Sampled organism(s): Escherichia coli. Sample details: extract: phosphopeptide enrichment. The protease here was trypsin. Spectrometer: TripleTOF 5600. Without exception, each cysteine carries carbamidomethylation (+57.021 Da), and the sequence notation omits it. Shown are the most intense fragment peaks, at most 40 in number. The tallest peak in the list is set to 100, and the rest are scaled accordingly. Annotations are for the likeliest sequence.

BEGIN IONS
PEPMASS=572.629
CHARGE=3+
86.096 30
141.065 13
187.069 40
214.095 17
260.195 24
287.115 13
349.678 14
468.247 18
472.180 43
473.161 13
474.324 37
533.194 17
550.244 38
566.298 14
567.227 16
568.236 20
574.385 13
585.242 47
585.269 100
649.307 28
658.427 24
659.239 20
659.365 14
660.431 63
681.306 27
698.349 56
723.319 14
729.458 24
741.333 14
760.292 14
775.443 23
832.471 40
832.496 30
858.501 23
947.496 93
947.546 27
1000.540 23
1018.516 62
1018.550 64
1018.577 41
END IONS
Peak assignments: b6 = 585.269; y9 = 947.496; y10 = 1018.550; y6 = 660.431; b7 = 698.349; b5 = 472.180; b2 = 187.069; y8 = 832.471; y4 = 474.324; L/I immonium = 86.096; b7-NH3 = 681.306; y2 = 260.195; y7 = 775.443; y10-H2O = 1000.540; b6-NH3 = 568.236
Hits: {"DANGNLLADGDSVTIIK": "99%"}
Molecular formula: C72H122N20O28 | Monoisotopic mass: 1714.8737 Da | Cleavages seen: 10 of 16 | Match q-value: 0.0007 | Protein match: Protein YjdM (yjdM, P0AFJ3) | Precursor neutral mass: 1714.865 Da | Order not shown by the fragments: D1-A2, N3-N5, S12-V13, T14-I15, I16-K17